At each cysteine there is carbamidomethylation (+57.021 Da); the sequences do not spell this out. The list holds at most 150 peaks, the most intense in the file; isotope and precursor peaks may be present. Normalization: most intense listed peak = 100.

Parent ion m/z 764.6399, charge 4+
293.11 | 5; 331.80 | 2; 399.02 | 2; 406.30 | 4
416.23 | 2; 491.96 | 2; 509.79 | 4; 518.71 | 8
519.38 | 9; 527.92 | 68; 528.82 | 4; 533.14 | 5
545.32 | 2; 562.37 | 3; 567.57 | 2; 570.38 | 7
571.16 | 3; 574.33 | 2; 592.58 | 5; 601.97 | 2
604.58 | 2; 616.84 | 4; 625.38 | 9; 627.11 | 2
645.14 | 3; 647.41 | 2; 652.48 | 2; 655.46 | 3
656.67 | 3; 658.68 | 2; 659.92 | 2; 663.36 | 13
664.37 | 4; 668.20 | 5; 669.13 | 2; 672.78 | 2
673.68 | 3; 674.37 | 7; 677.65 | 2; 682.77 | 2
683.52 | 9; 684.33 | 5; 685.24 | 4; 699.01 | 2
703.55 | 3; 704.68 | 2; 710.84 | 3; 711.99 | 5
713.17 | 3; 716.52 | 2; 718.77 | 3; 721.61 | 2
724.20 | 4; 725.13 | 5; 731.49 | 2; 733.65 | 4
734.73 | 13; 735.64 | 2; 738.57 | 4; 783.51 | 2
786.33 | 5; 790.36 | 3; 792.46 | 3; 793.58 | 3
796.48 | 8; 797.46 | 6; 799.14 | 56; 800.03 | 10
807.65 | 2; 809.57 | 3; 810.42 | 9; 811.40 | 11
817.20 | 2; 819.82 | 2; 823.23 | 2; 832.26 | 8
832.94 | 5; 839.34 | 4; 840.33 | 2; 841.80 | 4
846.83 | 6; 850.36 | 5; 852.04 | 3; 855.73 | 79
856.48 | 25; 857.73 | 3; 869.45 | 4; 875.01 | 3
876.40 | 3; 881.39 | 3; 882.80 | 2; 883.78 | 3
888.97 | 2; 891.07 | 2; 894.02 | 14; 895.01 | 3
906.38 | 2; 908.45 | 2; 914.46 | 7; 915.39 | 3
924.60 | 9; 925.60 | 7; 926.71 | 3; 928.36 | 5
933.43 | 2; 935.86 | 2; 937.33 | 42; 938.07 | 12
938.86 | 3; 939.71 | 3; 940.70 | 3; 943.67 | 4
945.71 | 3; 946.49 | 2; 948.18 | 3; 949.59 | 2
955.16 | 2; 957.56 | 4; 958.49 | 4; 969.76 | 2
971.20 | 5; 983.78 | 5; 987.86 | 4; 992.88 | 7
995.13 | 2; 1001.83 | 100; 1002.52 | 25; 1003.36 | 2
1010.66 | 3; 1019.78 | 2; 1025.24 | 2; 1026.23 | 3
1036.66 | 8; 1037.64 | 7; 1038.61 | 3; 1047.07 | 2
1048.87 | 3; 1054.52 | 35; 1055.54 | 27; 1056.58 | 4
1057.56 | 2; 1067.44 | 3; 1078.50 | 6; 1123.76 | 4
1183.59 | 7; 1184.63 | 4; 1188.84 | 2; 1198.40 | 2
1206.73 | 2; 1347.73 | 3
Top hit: RGQEVLLQGSDKGVEIYEPFFTQGETK
Conf.: 99%
Chemical formula: C136H211N35O45; Calculated monoisotopic mass: 3054.5298 Da; Mass error: +0.2 ppm; Cleavages seen: 13 of 26; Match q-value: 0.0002; Precursor neutral mass: 3054.530 Da; Residues the ladder does not order: R1-V5, G9-V14, Y17-E18, Q23-G24, E25-K27
Fragment matches: 416.23 y4-H2O+ | 527.92 y9++ | 562.37 y5+ | 570.38 b5+ | 625.38 y16+++ or b17+++ | 663.36 y6+ | 664.37 y6+ M+1 | 683.52 b6+ | 684.33 b6+ M+1 | 734.73 b14++ | 796.48 b7+ | 797.46 b7+ M+1 | 799.14 b15++ | 810.42 y7+ | 832.26 b22+++ | 855.73 b16++ | 894.02 b24+++ | 924.60 b8+ | 937.33 y16++ or b17++ | 957.56 y8+ | 1001.83 b18++ | 1054.52 y9+ | 1055.54 y9+ M+1

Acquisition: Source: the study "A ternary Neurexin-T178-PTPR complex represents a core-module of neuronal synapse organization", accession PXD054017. The study's record names Mus musculus and Rattus norvegicus. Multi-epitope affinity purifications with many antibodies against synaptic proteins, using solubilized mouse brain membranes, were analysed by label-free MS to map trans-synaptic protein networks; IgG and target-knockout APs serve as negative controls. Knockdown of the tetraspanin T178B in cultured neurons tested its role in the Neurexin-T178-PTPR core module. Sample conditions: material: brain membrane fraction; treatment: affinity purification with anti-GBRA1; method: Orbitrap Elite, CID top10. The proteins had been digested by trypsin. Fragments were measured at unit resolution, so match them within 0.5 m/z.